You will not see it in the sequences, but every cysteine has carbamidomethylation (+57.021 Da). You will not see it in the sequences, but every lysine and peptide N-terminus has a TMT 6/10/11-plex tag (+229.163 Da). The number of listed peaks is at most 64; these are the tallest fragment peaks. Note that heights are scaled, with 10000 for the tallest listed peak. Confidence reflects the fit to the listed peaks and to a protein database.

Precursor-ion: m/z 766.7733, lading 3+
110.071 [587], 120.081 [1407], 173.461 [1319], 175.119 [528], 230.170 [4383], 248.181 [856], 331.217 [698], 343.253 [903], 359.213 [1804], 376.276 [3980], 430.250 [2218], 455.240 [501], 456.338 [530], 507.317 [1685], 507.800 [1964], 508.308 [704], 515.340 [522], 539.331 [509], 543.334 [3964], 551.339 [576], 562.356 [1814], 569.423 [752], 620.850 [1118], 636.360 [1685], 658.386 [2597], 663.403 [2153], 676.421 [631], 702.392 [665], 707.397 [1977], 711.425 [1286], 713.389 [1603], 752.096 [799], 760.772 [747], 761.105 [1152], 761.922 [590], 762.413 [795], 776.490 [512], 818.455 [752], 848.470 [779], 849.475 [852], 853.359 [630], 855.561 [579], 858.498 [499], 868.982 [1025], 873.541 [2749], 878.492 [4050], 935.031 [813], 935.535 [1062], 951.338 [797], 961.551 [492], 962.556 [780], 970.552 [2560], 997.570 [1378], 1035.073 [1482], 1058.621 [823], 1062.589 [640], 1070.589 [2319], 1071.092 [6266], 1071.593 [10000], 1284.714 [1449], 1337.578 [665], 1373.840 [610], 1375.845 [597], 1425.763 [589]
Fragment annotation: y1 +K = 376.276, y2 +W = 562.356, y3 +T = 663.403, y4 +L = 776.490, y5 +P = 873.541, y7 +AN = 1058.621, y9 +PE = 1284.714, y13^2+ = 878.492, y14^2+ +L = 935.031, y15^2+ +A = 970.552, b1 +E = 359.213, b2 +A = 430.250, b3 +L = 543.334, b5 +PA = 711.425, b6 +F = 858.498, b7^2+ +R = 507.800, b9^2+ +PE = 620.850, b11 +AN = 1425.763, b11^2+ = 713.389, b12^2+ +P = 761.922, b13^2+ +L = 818.455, b14^2+ +T = 868.982, y15-H2O^2+ = 961.551, b7-NH3 = 997.570, a1 = 331.217, a3 = 515.340, precursor-H2O^3+ = 760.772, imm. F = 120.081, whole tag = 230.170, precursor-H2O^3+ isotope = 761.105, y14^2+ isotope = 935.535
ID: EALPAFRPEANPLTWK (0.99)
Modifications: only the fixed ones; Theoretical neutral mass: 2297.2938 Da; Mass error: +1.9 ppm; Share of listed intensity explained: 52%; Bond coverage: 12 of 15; Species: Homo sapiens; Neutral mass: 2297.298 Da; Order not fixed by the main ion series: P4-A5, P8-E9, A10-N11

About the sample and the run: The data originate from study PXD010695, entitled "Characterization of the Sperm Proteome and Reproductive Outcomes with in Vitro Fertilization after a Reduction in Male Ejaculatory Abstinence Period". The sample analysed here came from Homo sapiens. Experimental condition: material: sperm from semen; clinical group: normal. Proteins were digested with trypsin. Instrument and fragmentation method: Orbitrap Fusion, HCD.